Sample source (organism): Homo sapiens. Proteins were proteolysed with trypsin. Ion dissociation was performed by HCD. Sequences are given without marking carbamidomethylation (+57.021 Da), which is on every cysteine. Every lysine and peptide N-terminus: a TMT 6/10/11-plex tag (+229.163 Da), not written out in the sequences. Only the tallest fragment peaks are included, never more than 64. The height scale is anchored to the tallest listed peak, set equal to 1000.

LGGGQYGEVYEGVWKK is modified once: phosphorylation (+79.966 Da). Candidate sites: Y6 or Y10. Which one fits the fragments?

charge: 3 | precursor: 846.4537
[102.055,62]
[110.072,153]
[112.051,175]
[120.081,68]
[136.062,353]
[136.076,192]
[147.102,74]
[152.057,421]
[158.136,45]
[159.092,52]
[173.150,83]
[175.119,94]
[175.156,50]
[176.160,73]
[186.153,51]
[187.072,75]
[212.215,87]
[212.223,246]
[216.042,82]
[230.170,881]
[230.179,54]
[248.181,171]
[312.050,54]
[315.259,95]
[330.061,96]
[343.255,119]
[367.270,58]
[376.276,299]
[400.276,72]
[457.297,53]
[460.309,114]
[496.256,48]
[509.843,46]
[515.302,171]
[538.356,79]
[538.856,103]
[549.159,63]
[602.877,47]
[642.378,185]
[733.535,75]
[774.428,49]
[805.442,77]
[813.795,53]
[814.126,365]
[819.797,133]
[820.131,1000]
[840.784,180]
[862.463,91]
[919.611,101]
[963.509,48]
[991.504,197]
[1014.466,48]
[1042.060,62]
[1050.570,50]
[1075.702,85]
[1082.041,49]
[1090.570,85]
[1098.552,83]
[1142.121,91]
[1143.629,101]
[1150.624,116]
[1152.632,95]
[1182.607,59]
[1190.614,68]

The site is Y10, that is, LGGGQYGEVY[Phospho]EGVWKK. b7+ at 862.463, b8+ at 991.504 and b9+ at 1090.570 will fit Y10 but will not fit Y6.

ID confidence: almost certain
Interpreted peaks:
- imm E, 102.055
- imm Y, 136.076
- imm W, 159.092
- imm Y(ph), 216.042
- cleaved tag, 230.170
- a1+, 315.259
- b1+, 343.255
- y2++, 367.270
- y1+, 376.276
- b2+, 400.276
- b3+, 457.297
- y3++, 460.309
- y4++, 509.843
- y5++, 538.356
- y5++ isotope, 538.856
- y6++, 602.877
- b5+, 642.378
- y2+, 733.535
- b6+, 805.442
- parent-H3PO4+++, 813.795
- parent-NH3+++, 840.784
- b7+, 862.463
- y3+, 919.611
- a8+, 963.509
- b8+, 991.504
- y5+, 1075.702
- b9+, 1090.570